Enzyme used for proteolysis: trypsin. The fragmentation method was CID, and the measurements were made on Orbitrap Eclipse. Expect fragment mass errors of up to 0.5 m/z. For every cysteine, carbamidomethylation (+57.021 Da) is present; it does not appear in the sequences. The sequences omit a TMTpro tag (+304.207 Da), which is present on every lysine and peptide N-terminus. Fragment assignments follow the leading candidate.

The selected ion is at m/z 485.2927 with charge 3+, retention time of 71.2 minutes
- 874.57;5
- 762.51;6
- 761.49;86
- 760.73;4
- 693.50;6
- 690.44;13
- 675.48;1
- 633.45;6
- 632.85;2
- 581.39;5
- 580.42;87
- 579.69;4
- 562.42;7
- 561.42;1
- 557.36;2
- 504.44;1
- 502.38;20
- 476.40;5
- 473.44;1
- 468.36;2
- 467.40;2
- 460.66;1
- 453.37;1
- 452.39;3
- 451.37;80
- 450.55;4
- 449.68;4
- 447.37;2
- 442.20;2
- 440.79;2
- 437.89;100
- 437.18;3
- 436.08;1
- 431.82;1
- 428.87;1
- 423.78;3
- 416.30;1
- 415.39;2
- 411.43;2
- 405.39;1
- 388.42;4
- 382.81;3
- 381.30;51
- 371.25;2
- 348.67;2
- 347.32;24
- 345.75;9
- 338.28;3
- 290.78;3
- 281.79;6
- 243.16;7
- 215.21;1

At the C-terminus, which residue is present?
K = lysine.

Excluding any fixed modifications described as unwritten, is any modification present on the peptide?
Negative.

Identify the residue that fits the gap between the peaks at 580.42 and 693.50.
Gap of 113.08 observed, consistent with residue mass 113.08 for leucine or isoleucine (L/I).

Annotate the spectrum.
y1 +K	451.37
y2 +E	580.42
y2(2+)	290.78
y3 +L	693.50
y3(2+)	347.32
y4(2+) +A	382.81
b2 +AA	447.37
b3 +W	633.45
b4 +G	690.44
b4(2+)	345.75
b5 +A	761.49
b5(2+)	381.30
b6 +L	874.57
b6(2+)	437.89
b7(2+) +E	502.38
y2-18	562.42
y1+i	452.39
y2+i	581.39
b5+i	762.51

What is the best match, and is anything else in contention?
AAWGALEK, near certain

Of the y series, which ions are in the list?
y1, y2, y3 and y4.

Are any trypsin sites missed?
None.

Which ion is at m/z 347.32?
That's y3(2+) at m/z 347.32, in other words the last 3 residues (LEK), charge 2+.

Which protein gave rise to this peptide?
Tyrosyl-DNA phosphodiesterase 1 (TDP1, Q9NUW8), residues 520 to 527.